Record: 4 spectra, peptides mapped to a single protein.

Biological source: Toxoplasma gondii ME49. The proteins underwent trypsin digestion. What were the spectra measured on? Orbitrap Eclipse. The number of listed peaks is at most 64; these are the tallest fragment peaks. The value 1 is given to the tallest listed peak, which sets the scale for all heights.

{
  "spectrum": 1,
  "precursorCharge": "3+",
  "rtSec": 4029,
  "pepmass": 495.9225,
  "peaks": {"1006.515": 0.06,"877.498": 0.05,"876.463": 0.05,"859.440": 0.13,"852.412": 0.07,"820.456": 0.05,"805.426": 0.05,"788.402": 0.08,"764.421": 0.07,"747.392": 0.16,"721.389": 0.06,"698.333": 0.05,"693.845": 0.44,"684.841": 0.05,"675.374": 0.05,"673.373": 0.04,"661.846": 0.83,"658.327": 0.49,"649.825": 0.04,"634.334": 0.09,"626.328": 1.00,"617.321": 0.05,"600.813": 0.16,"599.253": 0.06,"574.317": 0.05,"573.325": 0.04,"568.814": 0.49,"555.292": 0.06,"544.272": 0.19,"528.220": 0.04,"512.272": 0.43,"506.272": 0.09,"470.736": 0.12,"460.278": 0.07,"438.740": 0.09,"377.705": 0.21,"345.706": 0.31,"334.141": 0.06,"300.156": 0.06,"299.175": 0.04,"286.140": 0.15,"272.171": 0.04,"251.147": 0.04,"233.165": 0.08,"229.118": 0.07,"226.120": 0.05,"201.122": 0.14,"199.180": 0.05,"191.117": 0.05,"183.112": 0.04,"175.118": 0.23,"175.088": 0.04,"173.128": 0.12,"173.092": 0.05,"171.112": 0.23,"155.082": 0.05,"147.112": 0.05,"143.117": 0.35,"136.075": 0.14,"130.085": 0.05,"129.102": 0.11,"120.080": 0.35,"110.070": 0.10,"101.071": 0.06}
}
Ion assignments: [(175.118, "y1"), (377.705, "y5 2+"), (470.736, "y7 2+"), (544.272, "y8 2+"), (600.813, "y9 2+"), (658.327, "y10 2+"), (693.845, "y11 2+"), (171.112, "b2"), (286.140, "b3"), (345.706, "y5-CH4SO 2+"), (805.426, "y6-CH4SO"), (876.463, "y7-CH4SO"), (438.740, "y7-CH4SO 2+"), (512.272, "y8-CH4SO 2+"), (568.814, "y9-CH4SO 2+"), (626.328, "y10-CH4SO 2+"), (661.846, "y11-CH4SO 2+"), (684.841, "y11-H2O 2+"), (143.117, "a2"), (300.156, "internal ADL"), (334.141, "internal FAD"), (120.080, "immonium F"), (136.075, "immonium Y")]
Peptide call: VADLFADM(+15.99)YLRR (confidence 0.99)

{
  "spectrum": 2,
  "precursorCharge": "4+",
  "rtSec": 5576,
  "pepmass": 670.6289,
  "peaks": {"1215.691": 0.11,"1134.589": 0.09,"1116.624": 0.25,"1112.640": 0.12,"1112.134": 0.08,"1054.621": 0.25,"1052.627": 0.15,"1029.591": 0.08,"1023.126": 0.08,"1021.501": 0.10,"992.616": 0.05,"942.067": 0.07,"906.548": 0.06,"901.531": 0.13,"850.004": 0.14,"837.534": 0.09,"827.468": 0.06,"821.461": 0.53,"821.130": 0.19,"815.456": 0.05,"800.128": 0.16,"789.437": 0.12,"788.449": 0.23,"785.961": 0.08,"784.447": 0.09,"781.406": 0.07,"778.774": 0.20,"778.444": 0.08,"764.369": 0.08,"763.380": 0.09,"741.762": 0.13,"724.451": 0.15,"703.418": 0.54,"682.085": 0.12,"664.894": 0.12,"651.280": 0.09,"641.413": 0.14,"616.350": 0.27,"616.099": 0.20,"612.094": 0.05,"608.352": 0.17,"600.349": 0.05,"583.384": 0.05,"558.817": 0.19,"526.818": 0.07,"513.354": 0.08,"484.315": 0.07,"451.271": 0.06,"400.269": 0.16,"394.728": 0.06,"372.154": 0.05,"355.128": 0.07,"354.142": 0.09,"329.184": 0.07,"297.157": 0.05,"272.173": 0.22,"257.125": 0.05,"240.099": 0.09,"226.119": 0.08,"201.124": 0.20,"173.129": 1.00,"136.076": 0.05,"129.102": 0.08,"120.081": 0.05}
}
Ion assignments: [(272.173, "y2"), (400.269, "y3"), (513.354, "y4"), (641.413, "y5"), (788.449, "y6"), (394.728, "y6 2+"), (901.531, "y7"), (451.271, "y7 2+"), (1029.591, "y8"), (1116.624, "y9"), (558.817, "y9 2+"), (1215.691, "y10"), (608.352, "y10 2+"), (664.894, "y11 2+"), (785.961, "y13 2+"), (850.004, "y14 2+"), (906.548, "y15 2+"), (942.067, "y16 2+"), (1054.621, "y18 2+"), (703.418, "y18 3+"), (1112.134, "y19 2+"), (741.762, "y19 3+"), (784.447, "y20 3+"), (201.124, "b2"), (329.184, "b3"), (724.451, "y6-CH4SO"), (837.534, "y7-CH4SO"), (1052.627, "y9-CH4SO"), (526.818, "y9-CH4SO 2+"), (173.129, "a2"), (226.119, "internal PQ"), (257.125, "internal QQ"), (297.157, "internal PQA"), (372.154, "internal QQD"), (484.315, "internal IKEL"), (1112.640, "y19 2+ isotope")]
Peptide call: SIQQDPQAIKELLVSQIM(+15.99)QIKPR (confidence 0.99)

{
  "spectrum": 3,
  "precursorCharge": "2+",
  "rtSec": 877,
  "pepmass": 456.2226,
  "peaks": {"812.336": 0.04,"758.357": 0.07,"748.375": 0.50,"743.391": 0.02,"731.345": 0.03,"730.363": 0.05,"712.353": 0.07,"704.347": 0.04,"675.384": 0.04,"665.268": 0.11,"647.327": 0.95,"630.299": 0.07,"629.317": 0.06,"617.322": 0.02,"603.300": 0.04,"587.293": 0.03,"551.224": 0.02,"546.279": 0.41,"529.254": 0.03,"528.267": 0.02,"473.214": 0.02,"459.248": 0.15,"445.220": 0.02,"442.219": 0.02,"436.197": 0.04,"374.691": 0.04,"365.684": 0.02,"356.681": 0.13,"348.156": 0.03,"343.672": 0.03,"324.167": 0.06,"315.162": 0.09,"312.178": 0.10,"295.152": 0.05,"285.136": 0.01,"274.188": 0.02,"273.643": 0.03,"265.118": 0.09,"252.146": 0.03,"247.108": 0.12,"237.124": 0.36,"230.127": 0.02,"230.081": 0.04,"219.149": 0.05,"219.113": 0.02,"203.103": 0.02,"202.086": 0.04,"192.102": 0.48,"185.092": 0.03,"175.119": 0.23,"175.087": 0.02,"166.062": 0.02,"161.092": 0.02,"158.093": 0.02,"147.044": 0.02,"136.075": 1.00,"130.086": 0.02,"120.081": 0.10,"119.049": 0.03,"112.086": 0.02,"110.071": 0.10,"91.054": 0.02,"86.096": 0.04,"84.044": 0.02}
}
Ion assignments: [(175.119, "y1"), (312.178, "y2"), (459.248, "y3"), (546.279, "y4"), (273.643, "y4 2+"), (647.327, "y5"), (324.167, "y5 2+"), (748.375, "y6"), (374.691, "y6 2+"), (265.118, "b2"), (158.093, "y1-NH3"), (295.152, "y2-NH3"), (442.219, "y3-NH3"), (528.267, "y4-H2O"), (529.254, "y4-NH3"), (629.317, "y5-H2O"), (630.299, "y5-NH3"), (315.162, "y5-H2O 2+"), (730.363, "y6-H2O"), (731.345, "y6-NH3"), (365.684, "y6-H2O 2+"), (247.108, "b2-H2O"), (348.156, "b3-H2O"), (237.124, "a2"), (185.092, "internal TT-H2O"), (203.103, "internal TT"), (285.136, "internal FH"), (473.214, "internal TSFH"), (110.071, "immonium H"), (112.086, "immonium R-NH3"), (120.081, "immonium F"), (136.075, "immonium Y")]
Peptide call: YTTSFHR (confidence 0.99)

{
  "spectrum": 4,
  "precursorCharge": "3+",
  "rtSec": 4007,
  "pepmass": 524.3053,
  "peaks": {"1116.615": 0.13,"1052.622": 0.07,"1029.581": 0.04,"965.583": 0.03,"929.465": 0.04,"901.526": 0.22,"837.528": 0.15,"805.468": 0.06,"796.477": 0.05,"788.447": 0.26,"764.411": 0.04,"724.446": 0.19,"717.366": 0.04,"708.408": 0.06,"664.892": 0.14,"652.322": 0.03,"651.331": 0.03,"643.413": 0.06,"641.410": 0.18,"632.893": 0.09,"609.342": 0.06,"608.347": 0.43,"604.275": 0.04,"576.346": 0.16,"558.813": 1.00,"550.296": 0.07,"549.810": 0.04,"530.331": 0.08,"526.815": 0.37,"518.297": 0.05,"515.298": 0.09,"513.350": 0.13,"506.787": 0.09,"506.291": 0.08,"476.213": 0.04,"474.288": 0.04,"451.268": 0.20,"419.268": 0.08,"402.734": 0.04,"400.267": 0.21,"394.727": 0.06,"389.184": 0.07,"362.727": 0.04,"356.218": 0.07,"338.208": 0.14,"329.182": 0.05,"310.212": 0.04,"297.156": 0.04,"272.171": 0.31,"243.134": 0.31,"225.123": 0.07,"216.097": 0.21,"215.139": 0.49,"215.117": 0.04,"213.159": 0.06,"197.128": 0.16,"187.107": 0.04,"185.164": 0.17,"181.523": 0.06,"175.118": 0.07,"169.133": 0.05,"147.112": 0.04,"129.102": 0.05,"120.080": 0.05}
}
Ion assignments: [(175.118, "y1"), (272.171, "y2"), (400.267, "y3"), (513.350, "y4"), (641.410, "y5"), (788.447, "y6"), (394.727, "y6 2+"), (901.526, "y7"), (451.268, "y7 2+"), (1029.581, "y8"), (515.298, "y8 2+"), (1116.615, "y9"), (558.813, "y9 2+"), (608.347, "y10 2+"), (664.892, "y11 2+"), (243.134, "b2"), (356.218, "b3"), (724.446, "y6-CH4SO"), (362.727, "y6-CH4SO 2+"), (837.528, "y7-CH4SO"), (419.268, "y7-CH4SO 2+"), (965.583, "y8-CH4SO"), (506.787, "y8-NH3 2+"), (1052.622, "y9-CH4SO"), (526.815, "y9-CH4SO 2+"), (549.810, "y9-H2O 2+"), (550.296, "y9-NH3 2+"), (576.346, "y10-CH4SO 2+"), (632.893, "y11-CH4SO 2+"), (225.123, "b2-H2O"), (338.208, "b3-H2O"), (215.139, "a2"), (518.297, "precursor-H2O 3+"), (185.164, "internal LV-CO"), (187.107, "internal VS"), (213.159, "internal LV"), (216.097, "internal SQ"), (329.182, "internal SQI"), (389.184, "internal QIM(+15.99)")]
Peptide call: ELLVSQIM(+15.99)QIKPR (confidence 0.99)

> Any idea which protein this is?
Rhoptry neck protein RON3 (RON3, S8EX30).